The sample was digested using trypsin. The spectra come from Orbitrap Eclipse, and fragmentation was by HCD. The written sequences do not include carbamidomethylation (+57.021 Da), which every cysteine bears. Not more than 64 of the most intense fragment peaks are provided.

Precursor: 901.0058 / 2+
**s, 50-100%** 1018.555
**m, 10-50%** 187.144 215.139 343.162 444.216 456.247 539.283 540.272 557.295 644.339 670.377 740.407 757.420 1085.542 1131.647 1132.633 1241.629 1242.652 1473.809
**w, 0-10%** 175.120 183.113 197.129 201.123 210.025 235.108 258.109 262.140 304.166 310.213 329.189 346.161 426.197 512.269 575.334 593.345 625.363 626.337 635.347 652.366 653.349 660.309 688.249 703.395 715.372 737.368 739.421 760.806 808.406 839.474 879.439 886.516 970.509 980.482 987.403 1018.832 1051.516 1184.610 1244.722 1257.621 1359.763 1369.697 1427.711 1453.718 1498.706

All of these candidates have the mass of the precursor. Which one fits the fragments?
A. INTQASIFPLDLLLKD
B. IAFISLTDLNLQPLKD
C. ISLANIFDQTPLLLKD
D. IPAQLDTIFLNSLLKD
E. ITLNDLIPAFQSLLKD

It's E: ITLNDLIPAFQSLLKD. The b and y ions that match come to 1 for A, 2 for B, 2 for C, 2 for D and 11 for E.

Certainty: almost certain, 99%
Labelled peaks:
y2	262.140
y5	575.334
y6	703.395
y9	1018.555
y10	1131.647
y11	1244.722
y12	1359.763
y13	1473.809
b2	215.139
b5	557.295
b6	670.377
b2-H2O	197.129
b3-H2O	310.213
b5-H2O	539.283
b5-NH3	540.272
b6-H2O	652.366
b6-NH3	653.349
a2	187.144
int(SL-H2O)	183.113
int(SL)	201.123
int(LND)	343.162
int(LNDL)	456.247
int(PAFQSL)	644.339